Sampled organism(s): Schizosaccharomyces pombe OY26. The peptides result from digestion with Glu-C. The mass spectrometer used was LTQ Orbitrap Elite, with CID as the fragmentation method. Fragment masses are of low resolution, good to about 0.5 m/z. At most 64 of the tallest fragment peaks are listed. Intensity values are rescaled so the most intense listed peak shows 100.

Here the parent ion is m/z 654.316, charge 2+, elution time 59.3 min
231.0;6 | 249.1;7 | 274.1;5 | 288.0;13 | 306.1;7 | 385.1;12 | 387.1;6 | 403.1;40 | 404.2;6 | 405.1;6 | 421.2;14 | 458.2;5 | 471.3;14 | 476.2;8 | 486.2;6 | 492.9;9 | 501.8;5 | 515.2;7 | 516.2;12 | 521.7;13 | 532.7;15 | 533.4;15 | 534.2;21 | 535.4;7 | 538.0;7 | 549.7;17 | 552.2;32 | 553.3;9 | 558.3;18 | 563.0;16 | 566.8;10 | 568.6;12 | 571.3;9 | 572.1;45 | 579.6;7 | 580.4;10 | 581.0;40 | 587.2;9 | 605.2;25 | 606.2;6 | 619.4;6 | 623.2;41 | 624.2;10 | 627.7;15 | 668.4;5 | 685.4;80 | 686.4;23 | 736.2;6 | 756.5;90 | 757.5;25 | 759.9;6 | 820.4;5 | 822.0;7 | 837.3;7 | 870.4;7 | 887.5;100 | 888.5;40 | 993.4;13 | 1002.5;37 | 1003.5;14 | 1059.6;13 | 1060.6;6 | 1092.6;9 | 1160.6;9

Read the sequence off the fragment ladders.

The precursor m/z of 654.316 at charge 2+ translates to a neutral mass of 1306.617 Da.

y ladder, starting at 19.018 for water plus a proton, read from the C-terminus:
y2 249.1: +230.1 = a gap that could be D + D, or E + T, or M + V
y3 306.1: +57.0 = G
y4 421.2: +115.1 = D
y5 552.2: +131.0 = M
y6 623.2: +71.0 = A
y7 736.2: +113.0 = L/I
y8 837.3: +101.1 = T
y9 993.4: +156.1 = R
y10 1092.6: +99.2 = V
Subtract the last y ion from the whole peptide (MH+): 215.0 = a gap that could be K/Q + S, or N + T

b ladder (N-terminus first), start = proton (1.007):
b ion 471.3: +470.3 = a stretch that the mass alone does not identify
b ion 685.4: +214.1 = a gap that could be D + V, or L/I + T
b ion 756.5: +71.1 = A
b ion 887.5: +131.0 = M
b ion 1002.5: +115.0 = D
b ion 1059.6: +57.1 = G
b ion 1160.6: +101.0 = T
MH+ minus water minus the last b ion: 129.0 = E

Combined: [215.0 Da]VRTLAMDGTE. These steps give only the mass of each gap. Read L as L or I.

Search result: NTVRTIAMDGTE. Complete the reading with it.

215.0: NT, 215.091 by calculation
Its calculated mass is 1306.619 Da, and the precursor gives 1306.617.

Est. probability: 0.99
Assigned peaks: 249.1 = y2 +TE, 306.1 = y3 +G, 421.2 = y4 +D, 552.2 = y5 +M, 623.2 = y6 +A, 736.2 = y7 +I, 837.3 = y8 +T, 993.4 = y9 +R, 1092.6 = y10 +V, 471.3 = b4, 685.4 = b6 +TI, 756.5 = b7 +A, 887.5 = b8 +M, 1002.5 = b9 +D, 501.8 = b9^2, 1059.6 = b10 +G, 1160.6 = b11 +T, 581.0 = b11^2, 231.0 = y2-H2O, 288.0 = y3-H2O, 403.1 = y4-H2O, 534.2 = y5-H2O, 605.2 = y6-H2O, 668.4 = b6-NH3, 870.4 = b8-NH3, 404.2 = y4-H2O 13C, 553.3 = y5 13C, 606.2 = y6-H2O 13C, 624.2 = y6 13C, 686.4 = b6 13C, 757.5 = b7 13C, 888.5 = b8 13C, 1003.5 = b9 13C, 1060.6 = b10 13C